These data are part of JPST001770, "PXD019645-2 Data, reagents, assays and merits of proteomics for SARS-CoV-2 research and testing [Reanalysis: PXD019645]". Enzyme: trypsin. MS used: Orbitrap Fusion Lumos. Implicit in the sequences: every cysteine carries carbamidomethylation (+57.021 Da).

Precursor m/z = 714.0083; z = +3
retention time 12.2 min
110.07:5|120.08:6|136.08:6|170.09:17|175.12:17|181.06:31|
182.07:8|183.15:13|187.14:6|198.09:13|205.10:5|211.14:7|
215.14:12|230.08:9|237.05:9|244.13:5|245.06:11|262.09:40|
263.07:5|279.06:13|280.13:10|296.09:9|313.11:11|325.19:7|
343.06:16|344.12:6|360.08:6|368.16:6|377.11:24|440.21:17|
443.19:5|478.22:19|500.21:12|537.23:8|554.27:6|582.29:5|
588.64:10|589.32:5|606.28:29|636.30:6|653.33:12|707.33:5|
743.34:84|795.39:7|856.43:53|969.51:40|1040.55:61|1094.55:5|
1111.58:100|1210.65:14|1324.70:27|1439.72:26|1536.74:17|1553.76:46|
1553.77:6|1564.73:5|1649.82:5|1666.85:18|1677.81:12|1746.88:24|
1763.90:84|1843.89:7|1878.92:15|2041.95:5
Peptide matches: {"NM[+15.9949]DPLNDNVAALLHQSTDR": "99%"}
PTMs: oxidation on M2 | Formula: C87H142N28O33S | Theoretical neutral mass: 2139.0015 Da | Cleavages seen: 15 of 18 | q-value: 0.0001 | Neutral mass: 2139.003 Da | Residues the ladder does not order: N1-M2, S16-D18
What each peak is: 110.07 imm H, 175.12 y1, 183.15 int PL-CO, 198.09 b2-CH4SO, 211.14 int PL, 230.08 int ND, 245.06 b2-NH3, 262.09 b2, 263.07 int M[+15.9949]D, 313.11 b3-CH4SO, 325.19 int PLN, 344.12 int NDN, 360.08 b3-NH3, 377.11 b3, 440.21 int DPLN, 443.19 int NDNV, 478.22 y4, 588.64 y16+++, 606.28 y5, 743.34 y6, 856.43 y7, 969.51 y8, 1040.55 y9, 1094.55 y10-NH3, 1111.58 y10, 1210.65 y11, 1324.70 y12, 1439.72 y13, 1536.74 y14-NH3, 1553.76 y14, 1649.82 y15-NH3, 1666.85 y15, 1746.88 y16-NH3, 1763.90 y16, 1878.92 y17